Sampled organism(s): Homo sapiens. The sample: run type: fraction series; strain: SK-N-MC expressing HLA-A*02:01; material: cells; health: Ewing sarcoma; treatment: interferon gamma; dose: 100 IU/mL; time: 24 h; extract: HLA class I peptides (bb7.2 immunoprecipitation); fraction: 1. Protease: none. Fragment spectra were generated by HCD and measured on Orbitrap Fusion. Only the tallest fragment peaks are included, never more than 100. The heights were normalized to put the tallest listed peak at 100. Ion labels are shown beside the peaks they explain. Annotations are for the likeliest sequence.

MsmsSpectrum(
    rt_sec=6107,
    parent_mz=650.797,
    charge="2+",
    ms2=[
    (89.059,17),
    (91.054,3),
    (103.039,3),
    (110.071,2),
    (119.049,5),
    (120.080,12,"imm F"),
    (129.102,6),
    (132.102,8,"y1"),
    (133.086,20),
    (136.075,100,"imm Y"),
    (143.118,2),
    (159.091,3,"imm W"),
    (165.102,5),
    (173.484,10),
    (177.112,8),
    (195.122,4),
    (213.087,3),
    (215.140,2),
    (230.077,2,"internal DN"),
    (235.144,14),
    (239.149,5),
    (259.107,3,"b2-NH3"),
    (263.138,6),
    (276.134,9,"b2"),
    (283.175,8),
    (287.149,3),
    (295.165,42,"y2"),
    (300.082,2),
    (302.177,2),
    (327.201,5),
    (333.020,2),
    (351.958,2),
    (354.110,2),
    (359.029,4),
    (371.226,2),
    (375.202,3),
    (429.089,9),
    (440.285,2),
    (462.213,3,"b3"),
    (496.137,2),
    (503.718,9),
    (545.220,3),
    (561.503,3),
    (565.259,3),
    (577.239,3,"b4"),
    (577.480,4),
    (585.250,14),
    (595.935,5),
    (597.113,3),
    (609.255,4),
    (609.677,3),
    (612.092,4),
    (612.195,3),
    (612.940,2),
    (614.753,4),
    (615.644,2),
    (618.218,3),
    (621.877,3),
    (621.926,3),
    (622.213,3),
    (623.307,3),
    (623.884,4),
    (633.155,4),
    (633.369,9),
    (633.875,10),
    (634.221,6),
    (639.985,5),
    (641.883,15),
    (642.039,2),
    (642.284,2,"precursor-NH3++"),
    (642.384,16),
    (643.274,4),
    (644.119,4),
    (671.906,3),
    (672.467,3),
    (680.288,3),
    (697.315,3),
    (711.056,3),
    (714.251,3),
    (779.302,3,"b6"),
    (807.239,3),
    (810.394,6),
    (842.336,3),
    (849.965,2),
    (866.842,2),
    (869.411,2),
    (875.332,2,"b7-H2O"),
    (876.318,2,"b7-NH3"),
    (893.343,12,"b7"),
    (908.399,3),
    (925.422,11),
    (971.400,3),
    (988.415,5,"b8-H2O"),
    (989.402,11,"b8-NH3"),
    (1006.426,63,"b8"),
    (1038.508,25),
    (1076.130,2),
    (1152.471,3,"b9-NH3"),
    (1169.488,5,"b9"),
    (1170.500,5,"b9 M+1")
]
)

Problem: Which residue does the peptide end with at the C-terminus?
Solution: Leucine or isoleucine, L/I.

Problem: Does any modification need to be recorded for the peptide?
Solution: None.

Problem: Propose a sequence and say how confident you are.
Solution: FQWDSDNIYL [high]

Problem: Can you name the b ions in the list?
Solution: b2, b3, b4, b6, b7, b8 and b9.

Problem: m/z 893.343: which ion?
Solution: m/z: 893.343 | Ion: b7 | Description: the first 7 residues (FQWDSDN), charge 1+